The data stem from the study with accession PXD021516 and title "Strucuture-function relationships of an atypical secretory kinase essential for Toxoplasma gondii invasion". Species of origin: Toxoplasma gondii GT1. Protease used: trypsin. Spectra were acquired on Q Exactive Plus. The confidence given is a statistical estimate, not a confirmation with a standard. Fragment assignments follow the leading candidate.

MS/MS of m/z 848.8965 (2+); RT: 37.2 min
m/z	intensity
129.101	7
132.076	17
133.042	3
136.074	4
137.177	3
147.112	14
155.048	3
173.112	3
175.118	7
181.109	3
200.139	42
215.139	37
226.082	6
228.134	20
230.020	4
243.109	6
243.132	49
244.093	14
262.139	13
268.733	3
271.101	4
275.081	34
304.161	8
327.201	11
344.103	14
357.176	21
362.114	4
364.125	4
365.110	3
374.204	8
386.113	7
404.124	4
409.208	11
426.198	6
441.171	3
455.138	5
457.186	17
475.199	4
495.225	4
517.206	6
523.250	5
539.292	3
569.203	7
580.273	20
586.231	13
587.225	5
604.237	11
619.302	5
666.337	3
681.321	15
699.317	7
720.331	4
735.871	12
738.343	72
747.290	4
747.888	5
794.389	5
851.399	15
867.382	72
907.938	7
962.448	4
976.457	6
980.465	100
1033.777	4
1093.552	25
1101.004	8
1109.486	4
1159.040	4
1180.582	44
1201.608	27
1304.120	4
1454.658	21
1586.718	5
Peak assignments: 129.101 y1-H2O | 133.042 imm(C(cam)) | 147.112 y1 | 215.139 a2 | 226.082 internal-EN-H2O | 243.132 b2 | 244.093 internal-EN | 262.139 y2 | 275.081 internal-NC(cam) | 344.103 internal-NC(cam)S-H2O | 357.176 b3 | 362.114 internal-NC(cam)S | 386.113 internal-ENC(cam)-H2O | 404.124 internal-ENC(cam) | 409.208 y3 | 475.199 internal-NC(cam)SI | 517.206 b4 | 523.250 y4 | 580.273 y5 | 586.231 b5-H2O | 604.237 b5 | 681.321 y6 | 699.317 b6-H2O | 720.331 y7-H2O | 738.343 y7 | 867.382 y8 | 962.448 y9-H2O | 980.465 y9 | 1093.552 y10 | 1180.582 y11 | 1454.658 y13
Top candidate: IENC(cam)SIIEGTGNFDK
Confidence: 99%
Not ruled out: -
Elemental formula: C71H113N19O27S
Calculated mass: 1695.7774 Da
Mass error: +0.6 ppm
Intensity explained: 67%
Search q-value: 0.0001
Source protein: Nucleoside-triphosphatase 2 (NTP1, Q27895)
Residues: 430-444
Neutral mass: 1695.778 Da
Order taken from the database: I1-E2